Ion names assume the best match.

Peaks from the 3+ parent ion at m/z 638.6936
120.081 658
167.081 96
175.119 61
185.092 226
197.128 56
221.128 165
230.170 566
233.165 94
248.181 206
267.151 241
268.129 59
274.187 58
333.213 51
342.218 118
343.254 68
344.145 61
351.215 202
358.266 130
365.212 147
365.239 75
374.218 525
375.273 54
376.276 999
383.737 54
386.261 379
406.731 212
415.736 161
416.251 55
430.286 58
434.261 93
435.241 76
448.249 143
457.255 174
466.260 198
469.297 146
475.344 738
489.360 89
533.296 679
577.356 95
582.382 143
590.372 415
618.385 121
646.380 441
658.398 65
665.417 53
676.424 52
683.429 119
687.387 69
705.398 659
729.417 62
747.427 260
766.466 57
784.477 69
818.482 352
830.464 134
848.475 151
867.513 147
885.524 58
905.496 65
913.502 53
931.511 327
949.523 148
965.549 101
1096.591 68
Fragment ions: {"y1+": 376.28, "y2+": 475.34, "y3+": 590.37, "y4+": 705.40, "y5+": 818.48, "y6+": 965.55, "b2+": 386.26, "b3+": 533.30, "b4+": 646.38, "b5+": 747.43, "b6+": 848.48, "b7+": 949.52, "b8+": 1096.59, "y4-H2O+": 687.39, "b3-CH4SO+": 469.30, "b4-CH4SO+": 582.38, "b5-CH4SO+": 683.43, "b5-H2O+": 729.42, "b6-CH4SO+": 784.48, "b6-H2O+": 830.46, "b7-CH4SO+": 885.52, "b7-H2O+": 931.51, "a2+": 358.27, "a4+": 618.39, "LDD internal": 344.15, "imm(F)": 120.08, "whole tag": 230.17}
Putative IDs:
* [TMT6plex]-GVM[Oxidation]LTTTFLDDVK[TMT6plex]: 99%
Intensity explained: 65%
Bond coverage: 11 of 12
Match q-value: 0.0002
Organism: Rattus norvegicus
Measured neutral mass: 1913.059 Da

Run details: Sampled organism(s): Rattus norvegicus. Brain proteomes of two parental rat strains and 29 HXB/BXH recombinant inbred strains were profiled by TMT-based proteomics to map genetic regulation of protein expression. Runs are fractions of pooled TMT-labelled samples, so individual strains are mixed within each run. Recorded for this sample: material: whole brain. Digestion protease: trypsin. MS2 spectra: HCD, acquired on Orbitrap Fusion.